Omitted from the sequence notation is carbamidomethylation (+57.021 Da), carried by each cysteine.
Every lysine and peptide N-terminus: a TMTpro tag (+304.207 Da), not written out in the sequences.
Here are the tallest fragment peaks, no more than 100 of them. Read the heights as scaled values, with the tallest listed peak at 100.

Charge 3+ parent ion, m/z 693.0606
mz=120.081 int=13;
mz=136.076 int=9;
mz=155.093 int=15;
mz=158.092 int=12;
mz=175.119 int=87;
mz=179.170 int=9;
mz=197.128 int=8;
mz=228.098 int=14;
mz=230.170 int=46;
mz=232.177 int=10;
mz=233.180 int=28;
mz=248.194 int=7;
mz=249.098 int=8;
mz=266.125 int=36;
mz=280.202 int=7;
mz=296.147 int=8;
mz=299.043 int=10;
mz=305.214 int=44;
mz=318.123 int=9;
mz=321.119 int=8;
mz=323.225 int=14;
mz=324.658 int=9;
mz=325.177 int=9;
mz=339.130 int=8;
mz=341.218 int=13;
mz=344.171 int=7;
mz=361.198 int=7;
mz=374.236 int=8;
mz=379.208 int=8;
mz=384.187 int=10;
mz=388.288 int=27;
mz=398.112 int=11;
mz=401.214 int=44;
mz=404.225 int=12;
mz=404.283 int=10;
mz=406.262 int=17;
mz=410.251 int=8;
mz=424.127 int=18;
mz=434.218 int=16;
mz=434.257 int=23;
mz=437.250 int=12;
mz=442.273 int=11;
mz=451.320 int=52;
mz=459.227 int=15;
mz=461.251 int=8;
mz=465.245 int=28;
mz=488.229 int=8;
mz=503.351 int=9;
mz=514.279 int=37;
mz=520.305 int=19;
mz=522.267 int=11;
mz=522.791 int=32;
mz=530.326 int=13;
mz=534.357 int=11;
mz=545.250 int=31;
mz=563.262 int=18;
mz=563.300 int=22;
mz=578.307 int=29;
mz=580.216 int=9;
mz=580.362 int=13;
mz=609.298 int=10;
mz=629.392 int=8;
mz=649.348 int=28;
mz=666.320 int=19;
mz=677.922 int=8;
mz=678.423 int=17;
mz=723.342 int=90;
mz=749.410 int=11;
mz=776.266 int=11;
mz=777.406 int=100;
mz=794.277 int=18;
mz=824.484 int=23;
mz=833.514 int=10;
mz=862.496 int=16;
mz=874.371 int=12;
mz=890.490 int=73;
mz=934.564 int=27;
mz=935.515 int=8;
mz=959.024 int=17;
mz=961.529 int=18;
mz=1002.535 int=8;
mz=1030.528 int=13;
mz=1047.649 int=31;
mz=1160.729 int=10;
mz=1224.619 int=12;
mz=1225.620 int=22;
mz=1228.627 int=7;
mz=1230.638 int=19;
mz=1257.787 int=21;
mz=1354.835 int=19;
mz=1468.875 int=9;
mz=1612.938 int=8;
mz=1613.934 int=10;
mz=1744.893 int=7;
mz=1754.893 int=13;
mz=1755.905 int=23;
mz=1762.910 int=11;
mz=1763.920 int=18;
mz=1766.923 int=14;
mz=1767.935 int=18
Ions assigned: 175.12 is y1 +R, 401.21 is y3 +PE, 833.51 is y4 +K, 934.56 is y5 +T, 1047.65 is y6 +I, 1160.73 is y7 +I, 1257.79 is y8 +P, 629.39 is y8(2+), 1354.84 is y9 +P, 677.92 is y9(2+), 1468.88 is y11 +GG, 1612.94 is y13 +GS, 465.25 is b1 +C, 522.27 is b2 +G, 609.30 is b3 +S, 666.32 is b4 +G, 723.34 is b5 +G, 1030.53 is b8 +PPI, 158.09 is y1-NH3, 384.19 is y3-NH3, 437.25 is a1, 1002.54 is a8, 305.21 is intact tag, 1613.93 is y13+i
Top hit: CGSGGPPIITKPER
Reliability: almost certain
Modifications: only the fixed ones
Formula: C78[13C]14H155N21[15N]4O26S
Error: -2.3 ppm
Matched intensity: 29%
Bond coverage: 12 of 13
Protein: Metabotropic glutamate receptor 4 (Grm4, P31423)
Protein positions: 136-149
Organism: Rattus norvegicus

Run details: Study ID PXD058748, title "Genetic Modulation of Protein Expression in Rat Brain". Taxon: Rattus norvegicus. Sample details: material: whole brain. Digestion was done with trypsin. Spectra from Orbitrap Fusion, fragmentation method HCD.